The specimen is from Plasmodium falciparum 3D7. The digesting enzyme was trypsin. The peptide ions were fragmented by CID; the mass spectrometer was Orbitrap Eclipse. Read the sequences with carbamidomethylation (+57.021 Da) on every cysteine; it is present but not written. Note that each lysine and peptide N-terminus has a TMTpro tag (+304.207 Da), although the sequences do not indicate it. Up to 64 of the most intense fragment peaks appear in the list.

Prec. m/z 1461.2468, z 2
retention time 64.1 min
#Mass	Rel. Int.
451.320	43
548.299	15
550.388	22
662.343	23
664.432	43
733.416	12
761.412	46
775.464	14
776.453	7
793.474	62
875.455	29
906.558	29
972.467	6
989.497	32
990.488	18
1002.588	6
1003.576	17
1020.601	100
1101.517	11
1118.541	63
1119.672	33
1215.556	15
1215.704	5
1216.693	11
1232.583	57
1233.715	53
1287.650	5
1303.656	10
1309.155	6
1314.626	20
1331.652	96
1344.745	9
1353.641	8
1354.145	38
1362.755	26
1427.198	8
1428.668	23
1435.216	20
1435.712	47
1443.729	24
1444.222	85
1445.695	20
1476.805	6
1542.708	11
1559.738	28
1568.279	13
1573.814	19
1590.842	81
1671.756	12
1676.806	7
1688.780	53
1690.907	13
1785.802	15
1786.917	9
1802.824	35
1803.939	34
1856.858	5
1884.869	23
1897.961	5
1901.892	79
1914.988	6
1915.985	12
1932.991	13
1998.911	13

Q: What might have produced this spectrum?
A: NENVNNENVNNENVNIENVK
Confidence: secure, 98%

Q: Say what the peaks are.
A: y6 (1020.601); b9 (1331.652); y11 (1590.842); b14 (1901.892); b7 (1118.541); y4 (793.474); b8 (1232.583); y8 (1233.715); b12 (1688.780); b4 (761.412); y3 (664.432); y1 (451.320); b13 (1802.824); y13 (1803.939); y7 (1119.672); b6 (989.497); b5 (875.455); y5 (906.558); b11 (1559.738); y9 (1362.755); b10-NH3 (1428.668); b14-NH3 (1884.869); b3 (662.343); y2 (550.388); b9-NH3 (1314.626); b10 (1445.695); y11-NH3 (1573.814); y6-NH3 (1003.576); b2 (548.299); b8-NH3 (1215.556); b13-NH3 (1785.802); y4-H2O (775.464); b15-NH3 (1998.911); y14 (1932.991); y14-NH3 (1915.985); a4 (733.416); b12-NH3 (1671.756); b11-NH3 (1542.708); b7-NH3 (1101.517); y8-NH3 (1216.693); a9 (1303.656); y9-H2O (1344.745); y13-NH3 (1786.917); y4-NH3 (776.453); y14-H2O (1914.988); y6-H2O (1002.588); y10 (1476.805); b6-NH3 (972.467); y8-H2O (1215.704)

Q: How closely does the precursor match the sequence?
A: With a calculated m/z of 1461.2459, the error comes to +0.6 ppm.

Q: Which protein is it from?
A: Ubiquitin-like domain-containing protein (PF3D7_0819600, Q8IB31), residues 248 to 267.

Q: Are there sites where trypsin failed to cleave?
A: No, none.